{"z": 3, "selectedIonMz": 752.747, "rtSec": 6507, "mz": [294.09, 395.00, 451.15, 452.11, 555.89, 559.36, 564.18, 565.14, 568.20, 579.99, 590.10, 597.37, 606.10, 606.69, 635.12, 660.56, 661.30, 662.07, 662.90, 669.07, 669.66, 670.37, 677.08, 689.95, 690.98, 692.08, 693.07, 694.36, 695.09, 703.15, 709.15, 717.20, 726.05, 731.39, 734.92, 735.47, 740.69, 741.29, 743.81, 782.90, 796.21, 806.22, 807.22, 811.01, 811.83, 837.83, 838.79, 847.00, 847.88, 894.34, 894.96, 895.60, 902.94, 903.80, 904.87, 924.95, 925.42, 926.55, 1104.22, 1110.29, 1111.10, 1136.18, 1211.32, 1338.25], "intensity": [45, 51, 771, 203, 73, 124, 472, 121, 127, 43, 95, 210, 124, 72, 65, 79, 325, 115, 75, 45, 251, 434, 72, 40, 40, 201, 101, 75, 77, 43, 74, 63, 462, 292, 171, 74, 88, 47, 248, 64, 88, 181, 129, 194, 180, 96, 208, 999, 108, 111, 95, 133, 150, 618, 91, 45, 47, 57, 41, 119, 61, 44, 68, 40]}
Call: [+304.2071]-TALSANDSASDINGALK[+304.2071]
Certainty: highly likely, 90%
Formula: C83[13C]14H164N22[15N]4O34; Matched intensity: 53%; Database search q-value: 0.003; Measured neutral mass: 2255.219 Da; Order not shown by the fragments: T1-L3, A5-A9, S10-D11
Ion assignments:
  847.00 b15^2
  451.15 y1
  903.80 b16^2
  564.18 y2
  726.05 b12^2
  669.66 b11^2
  452.11 y1 M+1
  692.08 y4
  811.01 b14^2
  806.22 y5
  568.20 b9^2
  559.36 b9-H2O^2
  565.14 y2 M+1
  894.34 b16-H2O^2
  693.07 y4 M+1
  837.83 b15-H2O^2
  590.10 b3
  677.08 b4
  635.12 y3
  782.90 b13^2

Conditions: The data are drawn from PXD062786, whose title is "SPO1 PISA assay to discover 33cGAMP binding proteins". The sample material stems from Bacillus phage SPO1. Sample conditions: material: phage-infected cell lysate; extract: soluble protein after heat treatment (PISA); multiplexed conditions: buffer control, 3′3′-cGAMP 200 µM, 3′3′-cGG 200 µM; heat gradient 48–58 °C. The digest was prepared with trypsin. Which instrument and fragmentation? Orbitrap Eclipse and CID. Low-resolution MS/MS; allow 0.5 m/z on fragment masses.